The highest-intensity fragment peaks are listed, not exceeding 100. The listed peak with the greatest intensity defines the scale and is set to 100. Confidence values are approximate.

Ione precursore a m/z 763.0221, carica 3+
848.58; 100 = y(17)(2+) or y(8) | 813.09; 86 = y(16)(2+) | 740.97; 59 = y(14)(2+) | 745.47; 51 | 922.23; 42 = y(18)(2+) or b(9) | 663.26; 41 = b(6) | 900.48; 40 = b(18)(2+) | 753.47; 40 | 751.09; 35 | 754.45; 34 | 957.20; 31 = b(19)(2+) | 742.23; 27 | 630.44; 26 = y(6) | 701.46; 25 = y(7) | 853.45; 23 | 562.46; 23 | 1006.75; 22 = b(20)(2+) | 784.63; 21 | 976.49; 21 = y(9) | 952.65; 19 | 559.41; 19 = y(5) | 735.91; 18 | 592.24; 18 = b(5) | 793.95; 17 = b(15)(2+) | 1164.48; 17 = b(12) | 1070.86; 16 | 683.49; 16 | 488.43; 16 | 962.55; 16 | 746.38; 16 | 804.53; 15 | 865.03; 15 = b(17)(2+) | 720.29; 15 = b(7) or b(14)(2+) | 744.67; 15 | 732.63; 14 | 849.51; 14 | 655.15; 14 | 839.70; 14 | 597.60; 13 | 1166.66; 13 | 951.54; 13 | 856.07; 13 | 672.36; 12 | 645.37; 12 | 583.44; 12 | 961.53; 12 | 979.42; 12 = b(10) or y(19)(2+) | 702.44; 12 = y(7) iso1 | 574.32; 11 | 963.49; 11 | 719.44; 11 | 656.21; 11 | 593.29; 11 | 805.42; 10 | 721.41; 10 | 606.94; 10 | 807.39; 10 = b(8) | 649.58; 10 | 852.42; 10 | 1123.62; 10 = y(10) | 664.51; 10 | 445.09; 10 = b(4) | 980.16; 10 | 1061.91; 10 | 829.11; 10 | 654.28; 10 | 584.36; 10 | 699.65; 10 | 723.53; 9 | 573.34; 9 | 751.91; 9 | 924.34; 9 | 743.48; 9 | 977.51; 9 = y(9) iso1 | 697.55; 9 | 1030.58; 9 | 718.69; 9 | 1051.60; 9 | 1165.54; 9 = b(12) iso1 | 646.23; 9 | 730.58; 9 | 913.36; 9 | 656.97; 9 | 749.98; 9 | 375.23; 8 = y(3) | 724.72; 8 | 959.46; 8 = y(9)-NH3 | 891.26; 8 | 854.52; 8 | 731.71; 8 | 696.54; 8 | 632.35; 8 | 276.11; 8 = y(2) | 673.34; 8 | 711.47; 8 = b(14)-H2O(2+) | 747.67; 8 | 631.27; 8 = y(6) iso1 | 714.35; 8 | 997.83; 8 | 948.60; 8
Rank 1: TDLDFAGSDGGQFQM(ox)AAALVEK
Estimated confidence: 99%
Calculated mass: 2286.0474 Da
Share of listed intensity explained: 43%
Observed mass: 2286.044 Da

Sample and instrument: Proteins were digested with trypsin. Spectra from LTQ Orbitrap Velos, fragmentation method CID. Low-resolution MS/MS; allow 0.5 m/z on fragment masses.